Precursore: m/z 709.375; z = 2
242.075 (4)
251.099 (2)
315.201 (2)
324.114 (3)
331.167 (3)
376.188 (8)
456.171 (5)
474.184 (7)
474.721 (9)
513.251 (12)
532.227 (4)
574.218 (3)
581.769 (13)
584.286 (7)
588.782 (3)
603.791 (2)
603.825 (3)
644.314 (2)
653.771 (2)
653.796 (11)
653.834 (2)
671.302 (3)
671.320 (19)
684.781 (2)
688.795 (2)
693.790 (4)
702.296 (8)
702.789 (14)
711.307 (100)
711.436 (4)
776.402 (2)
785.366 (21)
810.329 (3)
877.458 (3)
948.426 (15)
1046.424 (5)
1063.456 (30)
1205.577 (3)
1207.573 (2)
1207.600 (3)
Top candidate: IVAEQTYNSHKK
Estimated probability: 0.90
Modified residues: none | Elemental formula: C62H100N18O20 | Theoretical neutral mass: 1416.7361 Da | Intensity explained: 3% | Source protein: PD(D/E)XK endonuclease domain-containing protein (NEF87_002783, A0ABY6HSL3) | Position in protein: 100-111 | Protein's organism: Candidatus Lokiarchaeum | Residues the ladder does not order: I1-V2, A3-Q5, Y7-K12
What each peak is:
644.314	y(11)-NH3++
776.402	y(6)+
877.458	y(7)+
1205.577	y(10)+

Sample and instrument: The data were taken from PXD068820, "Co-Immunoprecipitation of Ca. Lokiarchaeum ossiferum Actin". Species sampled: Candidatus Lokiarchaeum ossiferum. The peptides result from digestion with trypsin. Instrument | timsTOF HT.